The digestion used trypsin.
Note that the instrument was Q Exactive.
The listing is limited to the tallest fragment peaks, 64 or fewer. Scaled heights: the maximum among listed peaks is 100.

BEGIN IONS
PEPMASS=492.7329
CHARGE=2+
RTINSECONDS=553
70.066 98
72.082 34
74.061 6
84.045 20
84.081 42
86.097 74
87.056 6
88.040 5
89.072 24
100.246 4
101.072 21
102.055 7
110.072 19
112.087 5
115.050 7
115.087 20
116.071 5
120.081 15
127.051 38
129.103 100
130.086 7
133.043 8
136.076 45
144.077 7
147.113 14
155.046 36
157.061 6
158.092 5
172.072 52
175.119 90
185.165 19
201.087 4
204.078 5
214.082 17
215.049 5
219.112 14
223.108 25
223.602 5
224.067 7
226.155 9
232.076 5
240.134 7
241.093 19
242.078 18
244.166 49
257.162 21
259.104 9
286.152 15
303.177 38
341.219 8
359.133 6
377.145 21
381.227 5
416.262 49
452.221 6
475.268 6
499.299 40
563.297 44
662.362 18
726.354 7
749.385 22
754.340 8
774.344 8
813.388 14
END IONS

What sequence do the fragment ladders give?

Precursor: m/z 492.7329; charge: 2+; neutral mass: 983.451 Da.

Series: y; read from: C-terminus; start: water plus a proton (19.018):
y1 175.119: +156.101 = R
y2 303.177: +128.058 = Q
y3 416.262: +113.085 = L/I
y4 563.297: +147.035 = M(+15.99)
y5 726.354: +163.057 = Y
y6 813.388: +87.034 = S
Taking the last y ion from MH+ leaves 171.07 = a gap, perhaps G + N

b series, reading in from the N-terminus, initial value a proton (1.007):
b2 172.072: +171.065 = a gap, perhaps G + N
b3 259.104: +87.032 = S

From these steps alone: [gap 171.065]SYM[Oxidation]LQR. Read L as L or I.

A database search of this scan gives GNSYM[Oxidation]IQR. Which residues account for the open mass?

171.065 = GN (calculated 171.064)
Its calculated mass is 983.449 Da, and the precursor gives 983.451.

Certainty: 99%
Identified fragments: 175.12 y1 +R, 303.18 y2 +Q, 416.26 y3 +I, 563.30 y4 +M[Oxidation], 726.35 y5 +Y, 813.39 y6 +S, 172.07 b2 +GN, 259.10 b3 +S, 158.09 y1-NH3, 286.15 y2-NH3, 499.30 y4-CH4SO, 662.36 y5-CH4SO, 155.05 b2-NH3, 241.09 b3-H2O, 242.08 b3-NH3, 144.08 a2, 84.05 Q-NH3 immonium, 86.10 L/I immonium, 87.06 N immonium, 101.07 Q immonium, 112.09 R-NH3 immonium, 136.08 Y immonium